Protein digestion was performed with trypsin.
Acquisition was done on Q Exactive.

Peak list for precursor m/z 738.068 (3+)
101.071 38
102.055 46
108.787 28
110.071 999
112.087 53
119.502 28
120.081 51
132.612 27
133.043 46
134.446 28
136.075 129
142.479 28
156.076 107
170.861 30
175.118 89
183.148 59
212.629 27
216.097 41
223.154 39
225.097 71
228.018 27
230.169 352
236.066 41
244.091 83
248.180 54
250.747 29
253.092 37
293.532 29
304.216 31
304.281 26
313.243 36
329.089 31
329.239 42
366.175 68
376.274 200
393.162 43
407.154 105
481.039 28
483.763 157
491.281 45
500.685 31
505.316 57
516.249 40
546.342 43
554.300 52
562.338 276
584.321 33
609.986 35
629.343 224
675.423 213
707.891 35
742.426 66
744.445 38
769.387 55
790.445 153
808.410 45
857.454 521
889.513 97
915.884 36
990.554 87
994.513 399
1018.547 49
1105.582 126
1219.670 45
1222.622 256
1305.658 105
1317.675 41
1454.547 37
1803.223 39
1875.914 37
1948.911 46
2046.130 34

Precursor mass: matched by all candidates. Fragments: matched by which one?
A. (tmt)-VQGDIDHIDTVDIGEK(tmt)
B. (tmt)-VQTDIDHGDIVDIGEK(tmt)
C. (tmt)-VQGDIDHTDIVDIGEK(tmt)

A, sequence (tmt)-VQGDIDHIDTVDIGEK(tmt). Matching the b and y ions to the spectrum gives 16 for A, 8 for B and 12 for C.

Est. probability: 0.99
Fragment matches:
mz,ion
376.274,y1
505.316,y2
562.338,y3
675.423,y4
790.445,y5
889.513,y6
990.554,y7
1105.582,y8
329.239,b1
629.343,b4
742.426,b5
857.454,b6
994.513,b7
554.300,b8 2+
1222.622,b9
769.387,b12 2+
1305.658,b10-H2O
225.097,internal-DH-CO
253.092,internal-DH
366.175,internal-IDH
101.071,Q immonium
102.055,E immonium
110.071,H immonium
230.169,cleaved tag